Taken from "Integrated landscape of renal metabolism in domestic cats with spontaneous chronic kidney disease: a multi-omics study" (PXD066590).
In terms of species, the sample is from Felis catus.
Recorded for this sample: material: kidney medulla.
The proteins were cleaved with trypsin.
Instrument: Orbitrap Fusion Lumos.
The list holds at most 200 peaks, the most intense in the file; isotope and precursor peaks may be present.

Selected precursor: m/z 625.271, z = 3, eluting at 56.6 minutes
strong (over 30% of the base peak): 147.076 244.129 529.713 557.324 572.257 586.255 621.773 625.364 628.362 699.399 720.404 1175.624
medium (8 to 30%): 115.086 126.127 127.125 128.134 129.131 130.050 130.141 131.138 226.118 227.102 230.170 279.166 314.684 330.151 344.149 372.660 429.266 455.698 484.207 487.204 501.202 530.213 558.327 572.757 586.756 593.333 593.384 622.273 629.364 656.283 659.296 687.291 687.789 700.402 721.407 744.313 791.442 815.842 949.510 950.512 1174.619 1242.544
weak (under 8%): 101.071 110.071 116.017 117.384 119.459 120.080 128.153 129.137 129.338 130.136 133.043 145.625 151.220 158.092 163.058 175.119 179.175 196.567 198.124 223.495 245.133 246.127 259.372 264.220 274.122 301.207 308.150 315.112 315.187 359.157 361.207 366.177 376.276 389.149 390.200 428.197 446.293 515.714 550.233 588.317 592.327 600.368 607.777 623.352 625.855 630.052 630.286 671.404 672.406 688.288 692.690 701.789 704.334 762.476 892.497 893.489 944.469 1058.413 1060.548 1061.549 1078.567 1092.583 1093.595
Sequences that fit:
1. [+229.1629]-C[+57.0215]C[+57.0215]HGPC[+57.0215]GLAC[+57.0215]LDPQ (secure)
Mods: a TMT 6/10/11-plex tag on the N-terminus, carbamidomethylation on C1, carbamidomethylation on C2, carbamidomethylation on C6 and carbamidomethylation on C10; Matched intensity: 43%; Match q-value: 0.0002; Stretches of unproven order: P5-C6
Ion assignments: 101.071 Q immonium | 110.071 H immonium | 126.127 reporter ion | 127.125 reporter ion | 128.134 reporter ion | 129.131 reporter ion | 129.137 reporter ion | 130.136 reporter ion | 130.141 reporter ion | 131.138 reporter ion | 133.043 C(cam) immonium | 147.076 y1 | 226.118 y2-H2O | 227.102 y2-NH3 | 230.170 whole tag | 244.129 y2 | 245.133 y2 isotope | 315.112 internal GPC[+57.0215] | 344.149 b3 2+ | 359.157 y3 | 372.660 b4 2+ | 389.149 internal C[+57.0215]LD | 390.200 b1 | 428.197 internal PC[+57.0215]GL | 501.202 b6 2+ | 529.713 b7 2+ | 530.213 b7 2+ isotope | 550.233 b2 | 586.255 b8 2+ | 586.756 b8 2+ isotope | 621.773 b9 2+ | 622.273 b9 2+ isotope | 659.296 a3 | 687.291 b3 | 688.288 b3 isotope | 701.789 b10 2+ | 744.313 b4 | 815.842 b12 2+ | 1058.413 b7 | 1242.544 b9